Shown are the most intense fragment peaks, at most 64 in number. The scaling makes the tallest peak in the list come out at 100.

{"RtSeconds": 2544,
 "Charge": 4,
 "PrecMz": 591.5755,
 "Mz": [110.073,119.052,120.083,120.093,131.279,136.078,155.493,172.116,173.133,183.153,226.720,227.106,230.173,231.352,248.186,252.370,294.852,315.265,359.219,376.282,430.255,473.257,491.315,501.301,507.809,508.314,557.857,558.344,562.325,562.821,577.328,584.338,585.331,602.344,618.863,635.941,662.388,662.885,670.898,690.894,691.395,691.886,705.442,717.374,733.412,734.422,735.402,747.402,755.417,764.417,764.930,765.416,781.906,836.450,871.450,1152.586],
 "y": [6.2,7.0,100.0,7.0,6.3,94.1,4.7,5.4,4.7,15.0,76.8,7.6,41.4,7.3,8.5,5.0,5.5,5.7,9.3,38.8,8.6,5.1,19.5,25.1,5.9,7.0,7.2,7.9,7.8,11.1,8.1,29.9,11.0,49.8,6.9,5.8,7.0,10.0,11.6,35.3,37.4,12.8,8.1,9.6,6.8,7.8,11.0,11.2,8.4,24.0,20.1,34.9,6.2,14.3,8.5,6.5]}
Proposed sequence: [+229.1629]-EAATYAFGSILEGPTIDK[+229.1629] and a sodium ion in place of a proton (+21.982 Da), position not fixed by the fragments - 90%
Observed mass: 2362.273 Da
Assigned peaks:
120.08 → Imm-F
136.08 → Imm-Y
602.34 → b(4)
230.17 → intact tag
376.28 → y(1)
691.40 → y(11)++ iso1
690.89 → y(11)++
765.42 → b(5)
584.34 → b(4)-H2O
501.30 → b(3)
764.42 → y(12)++
764.93 → y(12)++ iso1
491.32 → y(2)
836.45 → b(6)
691.89 → y(11)++ iso2
747.40 → b(5)-H2O
585.33 → b(4)-H2O iso1
662.89 → y(10)++ iso1
359.22 → b(1)
430.26 → b(2)
755.42 → y(12)-H2O++
705.44 → y(4)
562.33 → y(8)++
662.39 → y(10)++
618.86 → y(9)++

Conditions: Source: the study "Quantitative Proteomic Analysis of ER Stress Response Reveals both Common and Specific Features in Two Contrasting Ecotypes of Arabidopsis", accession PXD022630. Source organism: Arabidopsis thaliana. Conditions of this sample: material: whole seedlings. Peptides were produced with trypsin as the protease. The measurements used Q Exactive as the mass spectrometer and HCD for fragmentation.